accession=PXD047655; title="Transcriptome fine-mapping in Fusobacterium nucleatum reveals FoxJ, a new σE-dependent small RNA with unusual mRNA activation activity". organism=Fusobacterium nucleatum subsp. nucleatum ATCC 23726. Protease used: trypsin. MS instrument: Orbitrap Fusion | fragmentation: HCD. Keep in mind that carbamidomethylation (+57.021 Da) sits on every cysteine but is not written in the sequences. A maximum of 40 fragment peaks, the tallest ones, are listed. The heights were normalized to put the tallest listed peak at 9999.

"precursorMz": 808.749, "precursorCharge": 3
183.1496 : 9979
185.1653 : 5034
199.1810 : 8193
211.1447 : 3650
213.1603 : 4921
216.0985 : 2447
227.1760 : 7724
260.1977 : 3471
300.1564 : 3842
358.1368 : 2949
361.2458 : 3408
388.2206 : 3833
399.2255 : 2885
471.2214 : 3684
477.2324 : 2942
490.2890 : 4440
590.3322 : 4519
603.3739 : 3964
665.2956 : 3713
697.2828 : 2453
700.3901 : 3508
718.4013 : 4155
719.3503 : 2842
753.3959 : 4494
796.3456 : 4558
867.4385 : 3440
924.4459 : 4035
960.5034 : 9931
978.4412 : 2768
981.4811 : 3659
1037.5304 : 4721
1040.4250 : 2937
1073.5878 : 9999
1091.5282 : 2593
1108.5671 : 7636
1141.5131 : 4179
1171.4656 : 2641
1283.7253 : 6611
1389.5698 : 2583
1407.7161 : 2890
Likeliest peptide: KLNSFYNNCPILNQDIETLK
How sure: 0.99
Modifications: only the fixed ones
Elemental formula: C107H170N28O34S
Monoisotopic mass: 2423.2155 Da
Share of listed intensity explained: 43%
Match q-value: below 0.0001
Taxon: Fusobacterium nucleatum
Order taken from the database: K1-F5, P10-I11, N13-Q14, L19-K20
Assigned peaks:
183.1496 : 9979 [none]
185.1653 : 5034 [none]
199.1810 : 8193 [none]
211.1447 : 3650 [none]
213.1603 : 4921 [none]
216.0985 : 2447 [none]
227.1760 : 7724 [none]
260.1977 : 3471 [y2]
300.1564 : 3842 [none]
358.1368 : 2949 [int(NQD)]
361.2458 : 3408 [y3]
388.2206 : 3833 [none]
399.2255 : 2885 [none]
471.2214 : 3684 [int(LNQD)]
477.2324 : 2942 [none]
490.2890 : 4440 [y4]
590.3322 : 4519 [b5]
603.3739 : 3964 [y5]
665.2956 : 3713 [none]
697.2828 : 2453 [none]
700.3901 : 3508 [y6-H2O]
718.4013 : 4155 [y6]
719.3503 : 2842 [none]
753.3959 : 4494 [b6]
796.3456 : 4558 [none]
867.4385 : 3440 [b7]
924.4459 : 4035 [none]
960.5034 : 9931 [y8]
978.4412 : 2768 [none]
981.4811 : 3659 [b8]
1037.5304 : 4721 [none]
1040.4250 : 2937 [none]
1073.5878 : 9999 [y9]
1091.5282 : 2593 [none]
1108.5671 : 7636 [none]
1141.5131 : 4179 [b9]
1171.4656 : 2641 [none]
1283.7253 : 6611 [y11]
1389.5698 : 2583 [none]
1407.7161 : 2890 [none]